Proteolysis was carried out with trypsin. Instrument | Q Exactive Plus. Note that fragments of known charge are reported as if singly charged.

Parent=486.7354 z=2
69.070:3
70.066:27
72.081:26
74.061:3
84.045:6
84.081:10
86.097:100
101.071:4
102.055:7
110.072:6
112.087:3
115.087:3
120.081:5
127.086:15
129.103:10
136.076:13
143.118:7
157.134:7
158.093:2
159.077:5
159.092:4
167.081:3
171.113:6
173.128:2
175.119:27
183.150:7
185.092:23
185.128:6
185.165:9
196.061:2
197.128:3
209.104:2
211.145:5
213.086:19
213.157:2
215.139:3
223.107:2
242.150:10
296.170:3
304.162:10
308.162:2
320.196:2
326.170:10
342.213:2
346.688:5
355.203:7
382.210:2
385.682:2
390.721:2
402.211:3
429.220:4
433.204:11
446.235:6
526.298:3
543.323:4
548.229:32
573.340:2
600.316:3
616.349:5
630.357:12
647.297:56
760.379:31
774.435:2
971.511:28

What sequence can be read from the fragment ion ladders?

The neutral mass is 971.456 Da for the 2+ precursor at m/z 486.7354.

Start at 19.018 (water plus a proton) and follow the y series from the C-terminus:
y1 175.119: +156.101 = R
y2 304.162: +129.043 = E
y3 433.204: +129.042 = E
y4 548.229: +115.025 = D
y5 647.297: +99.068 = V
y6 760.379: +113.082 = L/I
Between the last y ion and the whole peptide (MH+): 212.08 = a gap consistent with D + P

Stepping through the b ions from the N-terminus, beginning from a proton (1.007):
b2 213.086: +212.079 = a gap consistent with D + P
b3 326.170: +113.084 = L/I

The steps fix [gap 212.079]LVDEER, where a mass stands for residues that they leave open. Any L could be I.

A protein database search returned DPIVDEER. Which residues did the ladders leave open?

Gap 212.079 -> DP (212.080)
The whole peptide comes to 971.456 Da, against 971.456 measured.

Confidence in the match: 0.99
Labelled peaks:
86.097: imm(L/I)
647.297: y(5)
548.229: y(4)
760.379: y(6)
175.119: y(1)
70.066: imm(P)
72.081: imm(V)
185.092: a(2)
213.086: b(2)
433.204: y(3)
304.162: y(2)
326.170: b(3)
102.055: imm(E)
183.150: int(PI-CO)
84.045: imm(E-H2O)
211.145: int(PI)
429.220: y(7)²⁺
112.087: imm(R-NH3)
158.093: y(1)-NH3
308.162: b(3)-H2O